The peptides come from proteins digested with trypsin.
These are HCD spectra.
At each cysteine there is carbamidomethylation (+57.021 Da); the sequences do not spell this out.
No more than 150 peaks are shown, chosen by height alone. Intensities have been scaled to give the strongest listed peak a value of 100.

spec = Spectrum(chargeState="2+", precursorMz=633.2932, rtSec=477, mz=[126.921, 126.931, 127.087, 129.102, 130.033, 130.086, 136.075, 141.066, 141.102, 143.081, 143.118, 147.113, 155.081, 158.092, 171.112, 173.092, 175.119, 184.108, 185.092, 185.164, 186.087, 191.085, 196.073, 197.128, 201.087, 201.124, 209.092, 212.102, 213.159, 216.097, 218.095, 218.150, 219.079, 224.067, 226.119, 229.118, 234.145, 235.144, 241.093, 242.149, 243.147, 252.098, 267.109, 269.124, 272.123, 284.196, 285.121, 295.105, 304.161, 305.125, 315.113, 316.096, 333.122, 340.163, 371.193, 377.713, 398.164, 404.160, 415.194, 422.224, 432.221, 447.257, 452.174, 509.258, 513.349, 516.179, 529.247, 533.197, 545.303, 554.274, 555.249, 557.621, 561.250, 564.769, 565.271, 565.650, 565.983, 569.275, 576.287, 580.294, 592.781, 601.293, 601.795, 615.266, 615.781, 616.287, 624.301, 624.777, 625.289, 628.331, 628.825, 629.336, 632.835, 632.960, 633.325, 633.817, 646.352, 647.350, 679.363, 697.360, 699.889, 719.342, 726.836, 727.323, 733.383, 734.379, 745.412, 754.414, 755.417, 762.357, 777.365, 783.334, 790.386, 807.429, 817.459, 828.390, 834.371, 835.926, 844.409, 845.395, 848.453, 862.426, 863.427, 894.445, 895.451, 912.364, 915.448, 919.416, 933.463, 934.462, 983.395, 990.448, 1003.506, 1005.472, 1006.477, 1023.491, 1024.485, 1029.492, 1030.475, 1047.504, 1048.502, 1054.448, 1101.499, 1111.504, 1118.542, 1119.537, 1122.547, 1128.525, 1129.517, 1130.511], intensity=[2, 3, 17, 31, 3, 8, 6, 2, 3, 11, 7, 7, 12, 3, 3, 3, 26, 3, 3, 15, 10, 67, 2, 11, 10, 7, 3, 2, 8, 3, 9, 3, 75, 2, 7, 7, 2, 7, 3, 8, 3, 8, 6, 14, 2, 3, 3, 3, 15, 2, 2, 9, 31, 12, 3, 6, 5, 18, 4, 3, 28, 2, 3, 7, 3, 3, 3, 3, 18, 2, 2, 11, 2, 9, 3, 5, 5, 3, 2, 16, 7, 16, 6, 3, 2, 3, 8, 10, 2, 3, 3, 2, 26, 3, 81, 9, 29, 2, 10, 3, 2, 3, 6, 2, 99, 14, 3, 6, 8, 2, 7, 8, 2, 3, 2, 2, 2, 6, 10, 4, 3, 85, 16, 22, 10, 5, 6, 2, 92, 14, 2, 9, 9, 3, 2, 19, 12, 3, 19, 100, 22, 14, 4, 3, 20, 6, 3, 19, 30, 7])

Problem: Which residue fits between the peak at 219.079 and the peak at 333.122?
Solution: The difference is 114.043, which corresponds to asparagine (N), residue mass 114.043.

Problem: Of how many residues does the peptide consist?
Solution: Residue count: 11.

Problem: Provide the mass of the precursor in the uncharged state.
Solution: M = (m/z − 1.00728) × 2 = 1264.572 Da.

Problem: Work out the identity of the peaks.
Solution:
- b2-64, 155.081
- y1-17, 158.092
- AE-28 internal, 173.092
- y1, 175.119
- AN internal, 186.087
- a2, 191.085
- AE internal, 201.087
- b2, 219.079
- IQ internal, 242.149
- b3-64, 269.124
- y2, 304.161
- a3, 305.125
- b3-18, 315.113
- b3-17, 316.096
- b3, 333.122
- b4-64, 340.163
- IQE internal, 371.193
- b4, 404.160
- y3-17, 415.194
- y3, 432.221
- b5-17, 516.179
- b5, 533.197
- y4, 545.303
- precursor-64(2+), 601.293
- precursor-64(2+) M+1, 601.795
- precursor-17(2+), 624.777
- y5, 646.352
- y5 M+1, 647.350
- y6, 733.383
- b8, 834.371
- y7-18, 844.409
- y7-17, 845.395
- y7, 862.426
- y7 M+1, 863.427
- y8-18, 915.448
- y8, 933.463
- y8 M+1, 934.462
- y9-18, 1029.492
- y9-17, 1030.475
- y9, 1047.504
- y9 M+1, 1048.502
- y10, 1118.542
- y10 M+1, 1119.537

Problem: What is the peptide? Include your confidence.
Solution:
- M(ox)ANAESTIQER (firm)

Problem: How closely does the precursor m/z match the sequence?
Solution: +0.1 ppm, based on a calculated m/z of 633.2932.

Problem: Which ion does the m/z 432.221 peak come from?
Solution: Peak m/z 432.221 -> y3: the last 3 residues (QER), charge 1+.

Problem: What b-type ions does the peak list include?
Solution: b2, b3, b4, b5 and b8.

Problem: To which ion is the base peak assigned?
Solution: m/z 1047.504: y9, the last 9 residues (NAESTIQER), charge 1+.